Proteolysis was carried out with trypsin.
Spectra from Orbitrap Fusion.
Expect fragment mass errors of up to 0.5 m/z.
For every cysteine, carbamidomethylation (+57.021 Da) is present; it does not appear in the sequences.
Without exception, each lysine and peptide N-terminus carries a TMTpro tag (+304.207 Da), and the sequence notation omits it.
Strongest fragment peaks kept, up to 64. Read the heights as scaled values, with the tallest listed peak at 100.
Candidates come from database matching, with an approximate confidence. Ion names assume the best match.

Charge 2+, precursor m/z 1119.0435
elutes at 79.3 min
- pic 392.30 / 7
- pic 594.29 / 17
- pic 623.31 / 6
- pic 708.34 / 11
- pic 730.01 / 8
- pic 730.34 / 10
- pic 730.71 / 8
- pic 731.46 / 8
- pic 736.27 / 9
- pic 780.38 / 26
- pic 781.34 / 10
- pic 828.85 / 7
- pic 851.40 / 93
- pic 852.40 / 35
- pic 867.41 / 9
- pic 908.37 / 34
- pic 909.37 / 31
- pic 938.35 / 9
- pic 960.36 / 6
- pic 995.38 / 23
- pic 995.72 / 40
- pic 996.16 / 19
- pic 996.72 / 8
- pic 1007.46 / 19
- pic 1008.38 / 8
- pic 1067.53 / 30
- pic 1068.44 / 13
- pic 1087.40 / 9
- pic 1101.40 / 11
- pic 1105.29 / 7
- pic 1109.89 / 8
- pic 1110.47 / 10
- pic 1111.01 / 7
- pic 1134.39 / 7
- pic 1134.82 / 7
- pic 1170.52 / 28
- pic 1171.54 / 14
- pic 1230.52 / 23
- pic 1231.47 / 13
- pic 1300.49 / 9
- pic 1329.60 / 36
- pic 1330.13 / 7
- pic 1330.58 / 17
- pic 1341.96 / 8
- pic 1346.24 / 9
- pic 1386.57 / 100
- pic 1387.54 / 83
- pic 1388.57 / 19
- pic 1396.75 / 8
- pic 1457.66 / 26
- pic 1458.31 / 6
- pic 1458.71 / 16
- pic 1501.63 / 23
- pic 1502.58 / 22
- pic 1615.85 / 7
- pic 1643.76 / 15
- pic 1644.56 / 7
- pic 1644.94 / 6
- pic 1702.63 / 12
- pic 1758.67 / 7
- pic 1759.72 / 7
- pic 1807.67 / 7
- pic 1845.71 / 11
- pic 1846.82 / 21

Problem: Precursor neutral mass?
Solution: M = (m/z − 1.00728) × 2 = 2236.072 Da.

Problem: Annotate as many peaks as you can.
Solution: 1386.57 (y10), 851.40 (b6), 1387.54 (y10 isotope), 1329.60 (b10), 852.40 (b6 isotope), 908.37 (y6), 1067.53 (b8), 1170.52 (y8), 1457.66 (b11), 780.38 (y5), 1501.63 (y11), 1230.52 (b9), 1502.58 (y11 isotope), 1007.46 (y7), 594.29 (y4), 1643.76 (b12), 1171.54 (y8 isotope), 1068.44 (b8 isotope), 1231.47 (b9 isotope), 1845.71 (y15), 708.34 (a5), 781.34 (y5 isotope), 938.35 (b7), 736.27 (b5), 1008.38 (y7 isotope), 1109.89 (prec-H2O 2+), 1644.56 (b12 isotope), 1615.85 (a12), 1758.67 (y14), 1759.72 (y14 isotope), 392.30 (b1), 623.31 (b4)

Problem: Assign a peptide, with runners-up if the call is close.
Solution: SSGSIDSEYVQWYQQR
Probability correct: 0.99

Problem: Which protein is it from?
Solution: Anti-quaternary epitope monoclonal antibody light chain (F1D891), residues 31 to 46; it is shared, with other genes numbering 3.